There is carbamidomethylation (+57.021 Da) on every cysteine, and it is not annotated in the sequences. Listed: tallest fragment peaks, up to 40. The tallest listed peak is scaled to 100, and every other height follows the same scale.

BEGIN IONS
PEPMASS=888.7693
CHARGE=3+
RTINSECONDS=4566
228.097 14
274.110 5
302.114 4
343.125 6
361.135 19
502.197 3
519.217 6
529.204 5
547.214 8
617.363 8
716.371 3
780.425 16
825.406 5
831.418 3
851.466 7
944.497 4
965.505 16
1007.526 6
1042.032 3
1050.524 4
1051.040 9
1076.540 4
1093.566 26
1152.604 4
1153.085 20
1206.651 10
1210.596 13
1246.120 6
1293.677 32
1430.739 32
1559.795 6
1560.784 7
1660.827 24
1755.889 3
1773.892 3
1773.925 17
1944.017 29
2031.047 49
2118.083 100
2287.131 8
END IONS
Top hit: SSADWSSGILTEHSIQNAYSEIIR
Match confidence: almost certain, 99%
Other possibilities: nothing close
PTMs: none
Elemental formula: C115H178N32O41
Monoisotopic mass: 2663.2827 Da
Explained intensity: 85%
Backbone bonds with an ion: 15 of 23
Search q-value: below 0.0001
Protein match: Phospholipase (SMACR_01204, A0A8S8ZX26)
Protein positions: 391-414
Taxon: Sordaria macrospora
Observed mass: 2663.286 Da
Fragment assignments: b3-H2O 228.097, internal DW 302.114, b4-H2O 343.125, b4 361.135, a5 519.217, b5-H2O 529.204, b5 547.214, y5 617.363, y6 780.425, y7 851.466, y8 965.505, y18-NH3 2+ 1007.526, y19-NH3 2+ 1051.040, y9-NH3 1076.540, y9 1093.566, y10 1206.651, y11 1293.677, y12 1430.739, y13 1559.795, y14 1660.827, y15-H2O 1755.889, y15 1773.925, y17 1944.017, y18 2031.047, y19 2118.083, y20-NH3 2287.131

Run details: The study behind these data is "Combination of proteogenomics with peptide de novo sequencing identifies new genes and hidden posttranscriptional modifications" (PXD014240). Organism(s): Sordaria macrospora. Experimental condition: strain: R19027 (wild type); genotype: wild type; genome: PRJNA391581; material: mycelium; time: 7 days; medium: BMM liquid medium; method: trypsin digestion, pH 8. Proteolysis: trypsin.